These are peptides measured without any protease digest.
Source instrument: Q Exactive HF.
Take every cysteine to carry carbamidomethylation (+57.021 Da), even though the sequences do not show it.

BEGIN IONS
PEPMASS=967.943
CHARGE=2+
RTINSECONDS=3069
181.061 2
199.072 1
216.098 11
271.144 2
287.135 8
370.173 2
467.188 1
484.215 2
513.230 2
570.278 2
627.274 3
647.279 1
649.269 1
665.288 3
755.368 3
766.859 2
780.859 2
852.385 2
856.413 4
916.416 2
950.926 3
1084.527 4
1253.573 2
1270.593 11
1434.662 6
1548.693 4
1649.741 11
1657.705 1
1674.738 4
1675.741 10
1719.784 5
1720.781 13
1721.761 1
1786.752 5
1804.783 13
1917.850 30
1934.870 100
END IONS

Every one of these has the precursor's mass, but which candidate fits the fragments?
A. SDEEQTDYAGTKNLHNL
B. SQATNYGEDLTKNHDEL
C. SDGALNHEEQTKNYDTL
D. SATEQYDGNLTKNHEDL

B. Matched fragment ions of the b and y series: 0 for A, 11 for B, 0 for C and 5 for D.

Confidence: near certain
Peak labels: 199.072 (b2-17), 216.098 (b2), 287.135 (b3), 370.173 (b4-18), 484.215 (b5-18), 513.230 (y4), 627.274 (y5), 647.279 (b6-18), 665.288 (b6), 755.368 (y6), 856.413 (y7), 1084.527 (y9), 1253.573 (y11-17), 1270.593 (y11), 1657.705 (b15-17), 1674.738 (b15), 1719.784 (y15), 1786.752 (b16-17), 1934.870 (precursor)